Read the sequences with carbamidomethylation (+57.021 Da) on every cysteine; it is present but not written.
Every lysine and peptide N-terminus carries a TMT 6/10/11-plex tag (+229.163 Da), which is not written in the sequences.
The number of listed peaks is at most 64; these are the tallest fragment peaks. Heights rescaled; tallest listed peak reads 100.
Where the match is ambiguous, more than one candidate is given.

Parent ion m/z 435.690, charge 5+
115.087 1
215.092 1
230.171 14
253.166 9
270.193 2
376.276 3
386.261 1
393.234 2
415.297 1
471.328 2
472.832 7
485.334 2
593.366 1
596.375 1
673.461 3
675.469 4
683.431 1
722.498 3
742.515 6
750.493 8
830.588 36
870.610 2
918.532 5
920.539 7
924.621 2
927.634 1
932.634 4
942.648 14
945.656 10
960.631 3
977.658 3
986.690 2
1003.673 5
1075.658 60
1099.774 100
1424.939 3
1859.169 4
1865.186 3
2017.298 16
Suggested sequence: YKPLDLRPKK
Assignment confidence: confident, 99%
PTMs: only the fixed ones | Chemical formula: C91[13C]16H180N20[15N]4O22 | Calculated mass: 2173.4122 Da | Share of listed intensity explained: 69% | Bond coverage: 7 of 9 | Source protein: Large ribosomal subunit protein uL29 (RPL35, P42766) | Organism: Homo sapiens | Precursor neutral mass: 2173.414 Da | Stretches of unproven order: P3-L4, P8-K9
Explained peaks: 230.17 [whole tag], 270.19 [int. LR], 376.28 [y1], 393.23 [b1], 485.33 [y4-NH3(2+)], 683.43 [int. KPLD], 722.50 [a2], 750.49 [b2], 830.59 [y3], 932.63 [a4], 960.63 [b4], 986.69 [y4], 1075.66 [b5], 1099.77 [y5], 1424.94 [y8]

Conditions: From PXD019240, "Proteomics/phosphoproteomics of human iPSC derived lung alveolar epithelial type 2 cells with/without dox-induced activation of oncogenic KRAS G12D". organism=Homo sapiens. Recorded for this sample: strain: iPSC line with NKX2-1 GFP and SFTPC tdTomato reporters; material: iPSC-derived alveolar epithelial type 2 cells; genotype: doxycycline-inducible KRAS G12D in AAVS1; extract: whole proteome; tmt mix: doxycycline vs vehicle. Peptides were generated by digestion with trypsin. The instrument was Q Exactive HF-X. Where isotope peaks gave a fragment's charge, it was converted to its singly charged m/z.